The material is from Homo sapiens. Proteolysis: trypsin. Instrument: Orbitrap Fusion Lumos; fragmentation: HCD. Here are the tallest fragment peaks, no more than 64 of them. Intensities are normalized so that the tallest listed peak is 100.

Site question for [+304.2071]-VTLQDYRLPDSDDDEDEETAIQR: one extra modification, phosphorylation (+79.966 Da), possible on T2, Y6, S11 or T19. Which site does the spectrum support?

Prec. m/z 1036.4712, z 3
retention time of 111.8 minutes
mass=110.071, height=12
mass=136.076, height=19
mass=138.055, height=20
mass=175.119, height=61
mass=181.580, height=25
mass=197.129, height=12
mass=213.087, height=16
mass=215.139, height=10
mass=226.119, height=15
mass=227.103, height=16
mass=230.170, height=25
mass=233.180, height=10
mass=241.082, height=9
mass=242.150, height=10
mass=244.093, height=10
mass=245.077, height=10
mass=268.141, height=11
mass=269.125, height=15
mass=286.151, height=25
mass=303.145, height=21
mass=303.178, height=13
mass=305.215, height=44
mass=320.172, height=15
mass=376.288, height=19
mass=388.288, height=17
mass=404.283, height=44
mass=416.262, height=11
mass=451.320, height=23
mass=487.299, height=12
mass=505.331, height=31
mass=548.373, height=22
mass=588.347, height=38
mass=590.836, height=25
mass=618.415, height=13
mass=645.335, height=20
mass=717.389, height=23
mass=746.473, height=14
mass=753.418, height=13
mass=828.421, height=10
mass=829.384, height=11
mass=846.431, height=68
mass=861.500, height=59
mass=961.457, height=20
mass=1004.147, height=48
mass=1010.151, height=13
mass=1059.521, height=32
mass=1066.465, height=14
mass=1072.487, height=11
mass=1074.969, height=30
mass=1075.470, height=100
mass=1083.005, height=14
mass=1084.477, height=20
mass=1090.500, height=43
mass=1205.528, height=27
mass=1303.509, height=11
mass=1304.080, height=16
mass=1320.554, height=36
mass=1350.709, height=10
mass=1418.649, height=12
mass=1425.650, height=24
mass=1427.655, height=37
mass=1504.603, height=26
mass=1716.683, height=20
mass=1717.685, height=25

It is on S11, making the peptide [+304.2071]-VTLQDYRLPDS[+79.9663]DDDEDEETAIQR. b7++ at 590.836 and b10++ at 753.418: consistent with S11, not with Y6. Supporting ion data: y5 at 588.347, y7 at 846.431 and y9 at 1090.500. Fit: S11, not T19. It is S11, and not T2, that fits b2 at 505.331, b7++ at 590.836 and b5 at 861.500.

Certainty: firm
Matched peaks:
Y immonium	136.08
y1	175.12
internal TL-H2O	197.13
internal PD	213.09
internal TL	215.14
internal LQ	242.15
internal QD	244.09
internal DE	245.08
y2-NH3	286.15
y2	303.18
tag ion	305.22
internal YR	320.17
a1	376.29
b1	404.28
y3	416.26
y4	487.30
b2	505.33
y5	588.35
b7++	590.84
b3	618.42
y6	717.39
b4	746.47
b10++	753.42
y7-H2O	828.42
y7	846.43
b5	861.50
y8	961.46
y9-H2O	1072.49
y18-H3PO4++	1074.97
y9	1090.50
y10	1205.53
y11	1320.55
y13-H3PO4	1504.60
y15-H3PO4	1716.68
y15-H3PO4 iso1	1717.69